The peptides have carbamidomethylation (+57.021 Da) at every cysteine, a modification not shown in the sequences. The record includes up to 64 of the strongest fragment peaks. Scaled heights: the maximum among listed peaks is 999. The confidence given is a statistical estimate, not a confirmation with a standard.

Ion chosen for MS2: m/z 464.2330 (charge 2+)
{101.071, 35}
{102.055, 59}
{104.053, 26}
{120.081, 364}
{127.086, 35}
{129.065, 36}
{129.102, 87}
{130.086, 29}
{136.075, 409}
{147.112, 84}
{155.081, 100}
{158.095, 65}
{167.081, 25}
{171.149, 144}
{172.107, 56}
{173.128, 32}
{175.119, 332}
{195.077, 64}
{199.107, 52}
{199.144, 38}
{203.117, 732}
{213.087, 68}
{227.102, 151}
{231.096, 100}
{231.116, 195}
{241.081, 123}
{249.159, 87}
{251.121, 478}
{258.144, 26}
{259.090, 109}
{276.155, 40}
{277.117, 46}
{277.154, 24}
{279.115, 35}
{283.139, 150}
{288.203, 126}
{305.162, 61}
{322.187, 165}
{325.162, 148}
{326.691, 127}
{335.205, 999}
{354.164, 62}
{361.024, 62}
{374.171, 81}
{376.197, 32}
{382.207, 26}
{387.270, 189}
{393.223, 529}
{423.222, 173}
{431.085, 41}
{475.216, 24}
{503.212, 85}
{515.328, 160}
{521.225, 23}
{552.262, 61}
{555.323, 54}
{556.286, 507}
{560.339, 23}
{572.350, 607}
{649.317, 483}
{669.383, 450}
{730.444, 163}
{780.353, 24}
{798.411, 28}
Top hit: EELYAFR (almost certain, 99%)
Modifications: none; Molecular formula: C43H62N10O13; Error: +1.8 ppm; Intensity explained: 29%; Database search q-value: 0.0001
Peaks accounted for: 393.223 y3+; 556.286 y4+; 136.075 imm(Y); 120.081 imm(F); 175.119 y1+; 322.187 y2+; 241.081 b2-H2O+; 259.090 b2+; 231.096 a2+; 354.164 b3-H2O+; 305.162 y2-NH3+; 102.055 a1+; 376.197 y3-NH3+; 798.411 y6+
Another precursor seems to contribute: FMPEFEK (2+), giving 147.112 y1+; 276.155 y2+; 279.115 b2+; 423.222 y3+; 552.262 y4+; 649.317 y5+; 780.353 y6+

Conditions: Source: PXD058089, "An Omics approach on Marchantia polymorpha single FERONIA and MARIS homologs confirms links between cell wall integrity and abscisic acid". The biological source of the sample is Marchantia polymorpha. Recorded for this sample: run type: fraction series; material: thallus with rhizoids; pooled conditions: Tak-1, Tak-2, Mpfer-1, Mpmri-1; extract: strong cation exchange fractionation; fraction: SCX fraction 7. Protease used: trypsin. Instrument = Q Exactive Plus; fragmentation = HCD.